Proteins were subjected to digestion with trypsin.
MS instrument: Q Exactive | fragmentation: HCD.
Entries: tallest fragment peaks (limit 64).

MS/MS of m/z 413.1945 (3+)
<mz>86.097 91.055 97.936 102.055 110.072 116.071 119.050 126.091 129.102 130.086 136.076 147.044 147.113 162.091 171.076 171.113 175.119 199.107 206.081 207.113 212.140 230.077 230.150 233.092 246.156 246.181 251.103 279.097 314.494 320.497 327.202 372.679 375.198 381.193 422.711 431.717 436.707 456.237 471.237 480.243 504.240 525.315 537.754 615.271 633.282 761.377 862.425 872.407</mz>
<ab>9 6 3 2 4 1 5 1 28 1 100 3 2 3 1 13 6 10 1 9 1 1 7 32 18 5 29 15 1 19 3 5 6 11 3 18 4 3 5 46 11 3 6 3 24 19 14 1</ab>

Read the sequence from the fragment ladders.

The neutral mass calculated from the precursor m/z 413.1945 and charge 3+ is 1236.562 Da.

y ions read from the C-terminal end; the starting point is water plus a proton (19.018):
y1 175.119: +156.101 = R
y2 246.156: +71.037 = A
y3 375.198: +129.042 = E
y4 504.240: +129.042 = E
y5 633.282: +129.042 = E
y6 761.377: +128.095 = K
y7 862.425: +101.048 = T
From the last y ion to the intact peptide (MH+): 375.14 = residues not identified by this step

Combined: [gap 375.14]TKEEEAR. These steps give only the mass of each gap.

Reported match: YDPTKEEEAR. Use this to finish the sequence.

- YDP: calculated 375.143, observed 375.14
The whole peptide comes to 1236.562 Da, against 1236.562 measured.

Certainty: confident, 99%
What each peak is: 102.06 Imm-E, 136.08 Imm-Y, 171.11 internal PT-CO, 175.12 y_1, 199.11 internal PT, 212.14 internal TK-H2O, 230.15 internal TK, 246.16 y_2, 251.10 a_2, 279.10 b_2, 320.50 y_8+++, 327.20 internal PTK, 372.68 y_6-NH3++, 375.20 y_3, 381.19 y_6++, 422.71 y_7-H2O++, 431.72 y_7++, 471.24 y_8-H2O++, 480.24 y_8++, 504.24 y_4, 537.75 y_9++, 615.27 y_5-H2O, 633.28 y_5, 761.38 y_6, 862.43 y_7